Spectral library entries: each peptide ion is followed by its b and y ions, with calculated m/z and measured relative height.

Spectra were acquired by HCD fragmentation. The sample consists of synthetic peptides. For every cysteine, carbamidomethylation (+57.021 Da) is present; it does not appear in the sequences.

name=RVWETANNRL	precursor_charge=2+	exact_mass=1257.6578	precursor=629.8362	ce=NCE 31
m/z	relative abundance	ion
256.18	210	b2
442.26	220	b3
564.29	1000	b9²⁺
571.30	750	b4
587.33	160	y5
672.35	260	b5
688.37	520	y6
743.38	450	b6
817.42	330	y7
857.43	400	b7
971.47	420	b8
1003.50	800	y8
1102.56	570	y9

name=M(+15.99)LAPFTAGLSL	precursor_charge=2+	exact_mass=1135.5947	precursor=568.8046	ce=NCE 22
m/z	relative abundance	ion
132.10	200	y1
219.13	1000	y2
261.13	170	b2
332.16	230	b3
332.22	40	y3
389.24	50	y4
561.32	60	y6
576.29	60	b5
677.33	90	b6
748.37	140	b7
805.39	670	b8
918.48	590	b9
1005.51	60	b10

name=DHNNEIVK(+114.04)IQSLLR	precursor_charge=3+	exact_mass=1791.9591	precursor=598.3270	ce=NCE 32
m/z	relative abundance	ion
175.12	170	y1
253.09	230	b2
288.20	100	y2
305.61	60	b5²⁺
365.23	20	y6²⁺
367.14	70	b3
401.29	90	y3
481.18	100	b4
486.30	170	y7²⁺
488.32	550	y4
532.76	60	b8²⁺
535.84	90	y8²⁺
610.22	690	b5
616.38	1000	y5
713.92	40	y11²⁺
723.31	670	b6
729.46	1000	y6
822.37	600	b7
971.60	400	y7
1064.51	60	b8
1070.67	150	y8
1183.75	30	y9

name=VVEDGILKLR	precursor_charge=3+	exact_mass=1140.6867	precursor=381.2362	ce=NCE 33
m/z	relative abundance	ion
175.12	1000	y1
199.14	100	b2
265.19	70	y4²⁺
288.20	930	y2
350.25	210	y6²⁺
407.76	150	y7²⁺
416.30	590	y3
472.28	110	y8²⁺
529.38	970	y4
642.47	110	y5
699.49	450	y6
814.51	520	y7
943.56	210	y8

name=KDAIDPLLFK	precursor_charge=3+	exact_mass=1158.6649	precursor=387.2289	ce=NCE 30
m/z	relative abundance	ion
147.11	640	y1
204.14	60	y3²⁺
244.13	390	b2
294.18	840	y2
309.20	510	y5²⁺
315.17	380	b3
407.27	820	y3
428.25	570	b4
520.35	360	y4
543.28	1000	b5
617.40	460	y5
640.33	140	b6
753.41	60	b7

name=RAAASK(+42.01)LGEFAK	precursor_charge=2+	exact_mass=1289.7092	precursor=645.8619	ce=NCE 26
m/z	relative abundance	ion
147.11	490	y1
218.15	400	y2
299.18	20	b3
314.18	20	b6²⁺
365.22	450	y3
370.22	20	b4
370.72	60	b7²⁺
399.24	220	b8²⁺
457.25	60	b5
463.76	330	b9²⁺
494.26	30	y4
537.29	230	b10²⁺
551.28	210	y5
572.81	100	b11²⁺
627.36	250	b6
664.37	90	y6
740.44	360	b7
797.46	150	b8
834.47	30	y7
921.50	20	y8
926.51	1000	b9
992.54	30	y9
1073.57	480	b10
1134.62	80	y11
1144.61	720	b11

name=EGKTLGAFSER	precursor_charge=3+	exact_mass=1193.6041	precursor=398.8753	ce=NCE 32
m/z	relative abundance	ion
175.12	290	y1
196.10	10	y3²⁺
269.63	60	y4²⁺
304.16	140	y2
391.19	1000	y3
416.21	10	b4
538.26	530	y4
586.32	20	b6
609.30	90	y5
657.36	20	b7
666.32	120	y6
779.40	10	y7
880.45	20	y8